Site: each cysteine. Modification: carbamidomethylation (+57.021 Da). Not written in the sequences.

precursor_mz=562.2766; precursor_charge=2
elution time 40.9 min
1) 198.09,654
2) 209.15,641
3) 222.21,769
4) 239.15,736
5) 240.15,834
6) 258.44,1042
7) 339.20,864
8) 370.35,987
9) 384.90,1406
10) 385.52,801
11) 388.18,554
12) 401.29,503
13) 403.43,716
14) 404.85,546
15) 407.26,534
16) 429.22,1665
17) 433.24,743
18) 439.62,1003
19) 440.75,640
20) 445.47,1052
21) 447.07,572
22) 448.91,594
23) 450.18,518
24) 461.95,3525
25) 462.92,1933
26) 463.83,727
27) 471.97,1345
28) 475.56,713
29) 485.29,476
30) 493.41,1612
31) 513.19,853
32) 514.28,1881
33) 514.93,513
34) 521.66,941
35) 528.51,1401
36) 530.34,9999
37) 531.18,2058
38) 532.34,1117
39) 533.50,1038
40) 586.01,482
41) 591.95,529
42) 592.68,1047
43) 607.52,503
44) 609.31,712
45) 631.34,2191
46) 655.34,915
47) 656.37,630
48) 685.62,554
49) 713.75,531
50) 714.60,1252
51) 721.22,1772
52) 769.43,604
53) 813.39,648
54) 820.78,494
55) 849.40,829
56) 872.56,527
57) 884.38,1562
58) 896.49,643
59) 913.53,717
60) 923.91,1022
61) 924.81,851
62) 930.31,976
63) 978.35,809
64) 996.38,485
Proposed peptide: [-17.0265]-QKYEVM[+15.9949]AQK
Est. probability: 0.98
Modified residues: cyclisation to pyroglutamate on the N-terminus and oxidation on M6
Chemical formula: C49H78N12O16S
Theoretical neutral mass: 1122.5379 Da
Precursor mass error: +0.6 ppm
Explained intensity: 17%
Cleavages seen: 4 of 8
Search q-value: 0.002
Source protein: Keratin, type I cytoskeletal 20 (KRT20, P35900)
Stretches of unproven order: Q1-K2, E4-V5, M6-A7, Q8-K9
Fragment assignments:
mz,ion
222.21,b2-H2O
240.15,b2
403.43,b3
493.41,y4
514.28,b4-H2O
631.34,b5
721.22,y6
849.40,b7
884.38,y7

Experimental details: Sample source (organism): Homo sapiens. Cleaved with trypsin. Instrument and fragmentation method: LTQ, CID. Low-resolution MS/MS; allow 0.5 m/z on fragment masses.